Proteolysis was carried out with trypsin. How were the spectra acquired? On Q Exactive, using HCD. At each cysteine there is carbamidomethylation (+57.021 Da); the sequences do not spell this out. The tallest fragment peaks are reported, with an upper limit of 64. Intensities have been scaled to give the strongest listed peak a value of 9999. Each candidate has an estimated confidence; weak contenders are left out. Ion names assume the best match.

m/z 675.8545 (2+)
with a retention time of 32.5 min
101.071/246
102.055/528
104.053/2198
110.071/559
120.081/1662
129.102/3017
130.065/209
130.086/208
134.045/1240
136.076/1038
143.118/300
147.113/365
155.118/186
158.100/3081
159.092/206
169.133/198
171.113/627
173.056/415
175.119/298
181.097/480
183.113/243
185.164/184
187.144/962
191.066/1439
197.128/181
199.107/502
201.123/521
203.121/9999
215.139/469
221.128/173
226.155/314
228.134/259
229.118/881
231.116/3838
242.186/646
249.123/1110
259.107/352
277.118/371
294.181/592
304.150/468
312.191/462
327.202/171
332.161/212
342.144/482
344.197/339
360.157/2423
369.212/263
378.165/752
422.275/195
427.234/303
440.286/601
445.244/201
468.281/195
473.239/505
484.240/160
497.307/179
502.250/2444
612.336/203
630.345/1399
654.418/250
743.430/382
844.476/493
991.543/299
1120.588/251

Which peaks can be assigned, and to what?
134.045 (y1+); 191.066 (y2+); 304.150 (y3+); 502.250 (y5+); 630.345 (y6+); 743.430 (y7+); 844.476 (y8+); 991.543 (y9+); 1120.588 (y10+); 231.116 (b2+); 360.157 (b3+); 173.056 (y2-H2O+); 484.240 (y5-H2O+); 612.336 (y6-H2O+); 342.144 (b3-H2O+); 203.121 (a2+); 332.161 (a3+); 143.118 (int. IG-CO); 171.113 (int. IG); 181.097 (int. PT-H2O); 187.144 (int. TI-CO); 197.128 (int. TI-H2O); 199.107 (int. PT); 201.123 (int. VE-CO); 215.139 (int. TI); 221.128 (int. FT-CO); 226.155 (int. KP); 229.118 (int. VE); 242.186 (int. IK); 249.123 (int. FT); 259.107 (int. EF-H2O); 277.118 (int. EF); 294.181 (int. PTI-H2O); 312.191 (int. PTI); 327.202 (int. KPT); 369.212 (int. PTIG); 378.165 (int. EFT); 440.286 (int. TIKP); 102.055 (imm E); 104.053 (imm M); 120.081 (imm F)

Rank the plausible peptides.
MVEFTIKPTIGD (prob. 99%)

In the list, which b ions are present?
b2 and b3.

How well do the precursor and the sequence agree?
The calculated m/z equals 675.8523; accordingly, the error equals +3.2 ppm.